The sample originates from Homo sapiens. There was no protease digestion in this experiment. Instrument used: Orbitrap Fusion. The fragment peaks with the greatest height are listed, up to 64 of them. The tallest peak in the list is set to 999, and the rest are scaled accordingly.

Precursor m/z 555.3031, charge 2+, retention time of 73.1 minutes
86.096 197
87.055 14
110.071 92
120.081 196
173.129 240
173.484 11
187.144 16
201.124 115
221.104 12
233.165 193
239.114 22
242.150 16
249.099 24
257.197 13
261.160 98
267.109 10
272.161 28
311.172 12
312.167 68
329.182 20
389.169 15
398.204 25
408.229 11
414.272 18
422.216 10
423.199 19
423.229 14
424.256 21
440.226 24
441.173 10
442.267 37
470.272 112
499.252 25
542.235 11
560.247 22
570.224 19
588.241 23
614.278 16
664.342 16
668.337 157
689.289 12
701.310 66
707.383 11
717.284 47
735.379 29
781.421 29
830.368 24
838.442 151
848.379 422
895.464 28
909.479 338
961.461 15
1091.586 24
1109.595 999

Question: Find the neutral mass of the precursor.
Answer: (m/z − 1.00728) × 2 = 1108.592 Da.

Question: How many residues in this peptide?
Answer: A total of 11 residues.

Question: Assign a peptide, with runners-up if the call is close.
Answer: SLAGLLDQHGV
Probability correct: 0.99

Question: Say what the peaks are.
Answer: 1109.595 [precursor], 909.479 [y9], 173.129 [a2], 86.096 [immonium L/I], 668.337 [y6], 838.442 [y8], 201.124 [b2], 110.071 [immonium H], 312.167 [y3], 442.267 [b5], 781.421 [y7], 272.161 [b3], 440.226 [y4], 424.256 [b5-H2O], 329.182 [b4], 423.199 [y4-NH3], 414.272 [a5], 242.150 [internal LAG], 311.172 [b4-H2O], 422.216 [y4-H2O]
Likely also present: FIFSDTHEL [z=2] - 261.160 [b2], 398.204 [y3], 408.229 [b3], 499.252 [y4], 614.278 [y5], 701.310 [y6], 848.379 [y7], 961.461 [y8]